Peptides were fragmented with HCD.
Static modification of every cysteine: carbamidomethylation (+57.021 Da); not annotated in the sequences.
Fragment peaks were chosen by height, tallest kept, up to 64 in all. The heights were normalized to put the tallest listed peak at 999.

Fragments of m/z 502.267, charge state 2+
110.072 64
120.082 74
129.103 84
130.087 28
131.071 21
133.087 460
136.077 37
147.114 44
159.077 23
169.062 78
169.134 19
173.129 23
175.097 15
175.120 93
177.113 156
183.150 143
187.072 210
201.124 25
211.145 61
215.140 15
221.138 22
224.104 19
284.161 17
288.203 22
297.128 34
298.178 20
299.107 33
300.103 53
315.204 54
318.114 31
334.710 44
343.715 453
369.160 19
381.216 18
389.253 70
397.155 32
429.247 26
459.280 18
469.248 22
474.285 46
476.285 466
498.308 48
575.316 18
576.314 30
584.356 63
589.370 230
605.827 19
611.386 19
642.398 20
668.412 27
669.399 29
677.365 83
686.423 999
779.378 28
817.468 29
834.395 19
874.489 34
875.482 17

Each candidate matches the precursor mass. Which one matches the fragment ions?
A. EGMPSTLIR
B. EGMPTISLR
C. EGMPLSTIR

(C)

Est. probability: 99%
Interpreted peaks: 159.077 = a2; 169.062 = b2-H2O; 173.129 = internal LS-CO; 175.120 = y1; 183.150 = internal PL-CO; 187.072 = b2; 201.124 = internal LS; 211.145 = internal PL; 215.140 = internal TI; 288.203 = y2; 298.178 = internal PLS; 300.103 = b3-H2O; 318.114 = b3; 334.710 = y6-H2O++; 343.715 = y6++; 389.253 = y3; 397.155 = b4-H2O; 476.285 = y4; 589.370 = y5; 668.412 = y6-H2O; 669.399 = y6-NH3; 686.423 = y6; 817.468 = y7; 874.489 = y8